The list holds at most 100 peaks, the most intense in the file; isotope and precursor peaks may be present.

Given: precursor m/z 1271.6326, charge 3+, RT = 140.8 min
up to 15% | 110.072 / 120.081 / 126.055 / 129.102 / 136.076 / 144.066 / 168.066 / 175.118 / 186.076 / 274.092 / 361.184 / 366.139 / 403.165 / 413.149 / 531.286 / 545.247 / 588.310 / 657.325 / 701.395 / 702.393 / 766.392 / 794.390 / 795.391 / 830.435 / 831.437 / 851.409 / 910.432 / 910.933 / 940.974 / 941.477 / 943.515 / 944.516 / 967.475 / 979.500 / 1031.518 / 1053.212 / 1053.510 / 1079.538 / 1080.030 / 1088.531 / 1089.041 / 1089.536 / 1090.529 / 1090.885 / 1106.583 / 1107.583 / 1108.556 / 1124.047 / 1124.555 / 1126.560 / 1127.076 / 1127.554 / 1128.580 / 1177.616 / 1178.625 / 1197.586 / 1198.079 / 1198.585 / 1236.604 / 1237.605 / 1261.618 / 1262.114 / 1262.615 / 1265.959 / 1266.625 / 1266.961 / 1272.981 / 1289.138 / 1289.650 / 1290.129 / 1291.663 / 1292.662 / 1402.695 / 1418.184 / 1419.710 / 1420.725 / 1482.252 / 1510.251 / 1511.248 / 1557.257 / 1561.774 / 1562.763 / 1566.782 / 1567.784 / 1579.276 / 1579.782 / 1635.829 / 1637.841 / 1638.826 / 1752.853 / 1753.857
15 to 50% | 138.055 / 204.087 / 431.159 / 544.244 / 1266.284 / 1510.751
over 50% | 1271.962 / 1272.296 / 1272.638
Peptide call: C(pyrocam)SSILLHGKEQPLDEELKDAFQNAYLELGGLGER - 0.70
Measured neutral mass: 3811.876 Da
Fragment annotation: y1 = 175.12; y3 = 361.18; y5 = 531.29; y6 = 588.31; y7 = 701.40; y8 = 830.44; y9 = 943.52; y10 = 1106.58; y11 = 1177.62; y12 = 1291.66; y13 = 1419.71; y14 = 1566.78; y15 = 1637.84; y16 = 1752.85; y17(2+) = 940.97; y20(2+) = 1126.56; y23(2+) = 1289.14; y27(2+) = 1510.25; b4 = 431.16; b5 = 544.24; b6 = 657.33; b7 = 794.39; b8 = 851.41; b9 = 979.50; b10 = 1108.56; b11 = 1236.60; b14 = 1561.77; b16(2+) = 910.43; b19(2+) = 1088.53; b20(2+) = 1124.05; b21(2+) = 1197.59; b22(2+) = 1261.62; y13-NH3 = 1402.70; y19-NH3(2+) = 1053.51; b4-H2O = 413.15; b10-H2O = 1090.53; b19-H2O(2+) = 1079.54; a4 = 403.17; a7 = 766.39; precursor-NH3(3+) = 1265.96; immonium H = 110.07; immonium F = 120.08; immonium Y = 136.08; b5+i = 545.25; y7+i = 702.39; b7+i = 795.39; y8+i = 831.44; b16(2+)+i = 910.93; y17(2+)+i = 941.48; y9+i = 944.52; b19(2+)+i = 1089.04; b19(2+)+2i = 1089.54; y10+i = 1107.58; b20(2+)+i = 1124.56; y11+i = 1178.63; b21(2+)+i = 1198.08; b21(2+)+2i = 1198.59; b11+i = 1237.61; b22(2+)+i = 1262.11; b22(2+)+2i = 1262.62; precursor-NH3(3+)+i = 1266.28; precursor-NH3(3+)+2i = 1266.63; precursor-NH3(3+)+3i = 1266.96; y23(2+)+i = 1289.65; y12+i = 1292.66; y13+i = 1420.73; y14+i = 1567.78; y16+i = 1753.86

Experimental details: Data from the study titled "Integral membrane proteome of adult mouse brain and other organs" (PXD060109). Taxon: Mus musculus. The sample: genotype: wild type; material: intestine; extract: integral membrane fraction (carbonate-extracted); time: adult. Enzymatic digestion was performed using trypsin.